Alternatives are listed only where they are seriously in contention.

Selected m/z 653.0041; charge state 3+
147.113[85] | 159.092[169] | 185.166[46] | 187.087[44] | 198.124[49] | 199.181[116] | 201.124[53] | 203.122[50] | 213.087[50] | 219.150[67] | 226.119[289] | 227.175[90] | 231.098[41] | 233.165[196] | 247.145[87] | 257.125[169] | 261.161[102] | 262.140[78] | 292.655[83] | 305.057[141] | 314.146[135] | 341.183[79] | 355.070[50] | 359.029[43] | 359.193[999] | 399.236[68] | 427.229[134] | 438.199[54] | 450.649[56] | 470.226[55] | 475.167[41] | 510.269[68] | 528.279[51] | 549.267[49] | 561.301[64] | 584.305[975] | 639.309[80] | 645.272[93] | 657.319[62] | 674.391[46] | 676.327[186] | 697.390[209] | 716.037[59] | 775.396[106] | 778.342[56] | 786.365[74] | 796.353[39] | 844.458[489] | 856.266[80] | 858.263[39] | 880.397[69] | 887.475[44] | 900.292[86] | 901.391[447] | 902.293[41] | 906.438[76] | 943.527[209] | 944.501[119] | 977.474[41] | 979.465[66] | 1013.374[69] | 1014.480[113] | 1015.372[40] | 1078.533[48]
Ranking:
- (cam)-AQGLTEEDIVFLPQPDK, favoured, 75%
Interpreted peaks:
359.193  y3
584.305  y5
844.458  y7
901.391  b8
226.119  PQ internal
943.527  y8
697.390  y6
233.165  FL-28 internal
257.125  b2
314.146  b3
427.229  b4
1014.480  b9
261.161  FL internal
247.145  VF internal
147.113  y1
292.655  y5(2+)
639.309  b6-18
341.183  y3-18
262.140  y2
786.365  b7
399.236  a4
510.269  b5-18
219.150  VF-28 internal
657.319  b6
470.226  y4-17
438.199  PQPD internal
528.279  b5
213.087  PD internal
198.124  PQ-28 internal
231.098  TE internal
475.167  TEED internal

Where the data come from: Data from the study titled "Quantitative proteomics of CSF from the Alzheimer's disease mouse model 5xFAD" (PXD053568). Sample organism: Mus musculus. 5 µL CSF digested with LysC/trypsin in ammonium bicarbonate with deoxycholate, reduced and alkylated, STAGE-tip C18 desalting; EASY-nLC 1000, 120 min gradient, Q Exactive HF, DDA and DIA; label-free quantification. Sample details: material: cerebrospinal fluid. Protein cleavage by trypsin. Mass spectrometer: Q Exactive HF. Fragmentation method: HCD.